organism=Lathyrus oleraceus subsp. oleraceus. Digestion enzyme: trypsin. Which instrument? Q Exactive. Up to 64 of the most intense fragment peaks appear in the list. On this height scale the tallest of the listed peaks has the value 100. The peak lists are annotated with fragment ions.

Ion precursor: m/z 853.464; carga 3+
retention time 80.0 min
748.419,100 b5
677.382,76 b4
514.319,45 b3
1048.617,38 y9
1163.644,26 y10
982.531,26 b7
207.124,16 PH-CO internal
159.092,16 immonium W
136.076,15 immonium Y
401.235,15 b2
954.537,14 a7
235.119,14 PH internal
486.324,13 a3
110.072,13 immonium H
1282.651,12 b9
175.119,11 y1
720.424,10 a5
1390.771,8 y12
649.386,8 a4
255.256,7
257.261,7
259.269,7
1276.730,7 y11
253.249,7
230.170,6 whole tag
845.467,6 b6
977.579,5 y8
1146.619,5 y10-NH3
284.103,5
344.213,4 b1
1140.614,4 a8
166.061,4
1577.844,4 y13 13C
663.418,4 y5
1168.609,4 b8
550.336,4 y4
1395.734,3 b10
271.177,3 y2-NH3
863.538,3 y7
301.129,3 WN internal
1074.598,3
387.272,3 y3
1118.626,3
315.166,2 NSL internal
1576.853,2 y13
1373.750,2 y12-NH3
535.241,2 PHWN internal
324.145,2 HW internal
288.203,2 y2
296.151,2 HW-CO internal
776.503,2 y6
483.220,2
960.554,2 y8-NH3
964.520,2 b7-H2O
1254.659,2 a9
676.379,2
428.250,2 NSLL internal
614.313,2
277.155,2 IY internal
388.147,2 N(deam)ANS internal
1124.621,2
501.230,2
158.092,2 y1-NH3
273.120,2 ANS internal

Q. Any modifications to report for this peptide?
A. Yes. The peptide carries the following: a TMT 6/10/11-plex tag on the N-terminus and deamidation on N11.

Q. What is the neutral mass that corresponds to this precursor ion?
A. The calculation (m/z − 1.00728) × 3 returns 2557.370 Da.

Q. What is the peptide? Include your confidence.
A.
#1 (tmt)-NGIYAPHWNIN(deam)ANSLLYVIR - 99%

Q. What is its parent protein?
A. Legumin B (LEGB, P14594, Pisum sativum), residues 218 to 237; the same sequence is also encoded elsewhere (other genes: 7).

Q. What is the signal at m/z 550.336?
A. m/z 550.336 is y4: the last 4 residues (YVIR), charge 1+.

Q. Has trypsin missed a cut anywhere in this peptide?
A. Zero missed sites.